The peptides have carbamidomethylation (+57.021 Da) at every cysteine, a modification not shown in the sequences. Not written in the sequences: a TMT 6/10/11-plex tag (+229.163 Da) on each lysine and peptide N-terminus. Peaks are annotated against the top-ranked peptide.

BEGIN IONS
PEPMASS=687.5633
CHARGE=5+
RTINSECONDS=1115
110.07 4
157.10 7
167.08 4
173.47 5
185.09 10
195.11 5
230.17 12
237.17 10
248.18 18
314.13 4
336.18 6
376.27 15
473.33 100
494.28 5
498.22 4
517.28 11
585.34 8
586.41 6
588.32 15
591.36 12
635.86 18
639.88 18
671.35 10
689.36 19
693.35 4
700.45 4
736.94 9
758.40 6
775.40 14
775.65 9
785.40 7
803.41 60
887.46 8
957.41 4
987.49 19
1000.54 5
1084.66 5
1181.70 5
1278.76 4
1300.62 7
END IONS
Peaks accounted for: 376.27 y(1), 473.33 y(2), 237.17 y(2) 2+, 586.41 y(3), 700.45 y(4), 1084.66 y(8), 1181.70 y(9), 591.36 y(9) 2+, 1278.76 y(10), 639.88 y(10) 2+, 736.94 y(12) 2+, 517.28 b(3), 588.32 b(4), 689.36 b(5), 803.41 b(6), 987.49 b(8), 1300.62 b(11), 671.35 b(5)-H2O, 785.40 b(6)-H2O, 157.10 int. PS-CO, 167.08 int. PS-H2O, 185.09 int. PS, 195.11 int. PP, 314.13 int. PSE, 498.22 int. PSPSE, 585.34 int. PPPPPV, 230.17 tag ion
Candidate peptides:
* ASEATNPSPSEPSSSTTTPPPPPVTSNLPK: 90%
PTMs: only the fixed ones | Matched intensity: 79% | Cleavages seen: 14 of 29 | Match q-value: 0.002 | Termini: one end was not made by the enzyme

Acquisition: The origin of the sample is Thermochaetoides thermophila. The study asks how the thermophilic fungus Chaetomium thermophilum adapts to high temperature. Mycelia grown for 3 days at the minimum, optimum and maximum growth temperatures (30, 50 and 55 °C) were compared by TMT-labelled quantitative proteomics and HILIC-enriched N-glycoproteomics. Conditions of this sample: strain: CGMCC 3.17990; material: mycelium; medium: CCM medium; time: 3 days growth; temperature: 30, 50 and 55 °C mixed in one TMT set; fraction: 16. The proteins had been digested by trypsin. Run on Q Exactive Plus, fragmented with HCD.